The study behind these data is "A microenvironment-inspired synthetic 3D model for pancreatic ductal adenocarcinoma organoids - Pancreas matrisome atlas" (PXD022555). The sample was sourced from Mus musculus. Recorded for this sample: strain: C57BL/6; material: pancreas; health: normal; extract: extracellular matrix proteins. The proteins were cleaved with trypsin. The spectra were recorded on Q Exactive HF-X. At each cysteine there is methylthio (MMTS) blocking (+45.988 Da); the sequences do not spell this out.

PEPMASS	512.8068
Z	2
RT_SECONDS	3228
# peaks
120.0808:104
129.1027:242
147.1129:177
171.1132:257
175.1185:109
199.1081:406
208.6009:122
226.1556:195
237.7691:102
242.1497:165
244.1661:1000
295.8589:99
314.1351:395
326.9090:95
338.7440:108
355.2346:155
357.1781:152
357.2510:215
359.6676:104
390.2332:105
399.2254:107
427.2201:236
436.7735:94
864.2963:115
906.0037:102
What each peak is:
mz,ion
147.11,y1 +K
244.17,y2 +P
357.25,y3 +L
199.11,b2 +[Formyl]-AV
314.14,b3 +D
427.22,b4 +L
129.10,y1-H2O
226.16,y2-H2O
171.11,a2
399.23,a4
242.15,LQ internal
355.23,LQI internal
357.18,DLQ internal
First choice: [Formyl]-AVDLQILPK (90%)
PTMs: formylation on the N-terminus
Matched intensity: 75%
Cleavages seen: 6 of 8
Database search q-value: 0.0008
Taxon: Mus musculus
Observed mass: 1023.599 Da